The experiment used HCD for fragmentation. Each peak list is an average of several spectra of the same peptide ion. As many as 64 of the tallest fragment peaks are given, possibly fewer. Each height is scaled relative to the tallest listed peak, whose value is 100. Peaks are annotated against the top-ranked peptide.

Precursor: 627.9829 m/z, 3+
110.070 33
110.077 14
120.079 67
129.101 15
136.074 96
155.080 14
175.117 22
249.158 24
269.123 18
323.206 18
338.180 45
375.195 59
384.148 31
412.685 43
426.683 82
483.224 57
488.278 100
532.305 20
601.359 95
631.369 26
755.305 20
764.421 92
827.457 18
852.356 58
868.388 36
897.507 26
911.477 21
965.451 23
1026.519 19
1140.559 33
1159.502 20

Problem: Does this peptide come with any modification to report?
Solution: Modifications to report: none.

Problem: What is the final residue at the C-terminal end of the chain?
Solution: Arginine, written R.

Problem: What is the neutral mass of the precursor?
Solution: It comes to 1880.927 Da, via (m/z − 1.00728) × 3.

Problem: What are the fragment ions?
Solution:
175.117  y1 +R
375.195  y3 +AE
488.278  y4 +L
601.359  y5 +L
764.421  y6 +Y
1026.519  y8 +DF
1140.559  y9 +N
120.079  imm. F
136.074  imm. Y

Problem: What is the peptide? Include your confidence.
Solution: NEGLNTLNDFYLLAER, very strong, 99%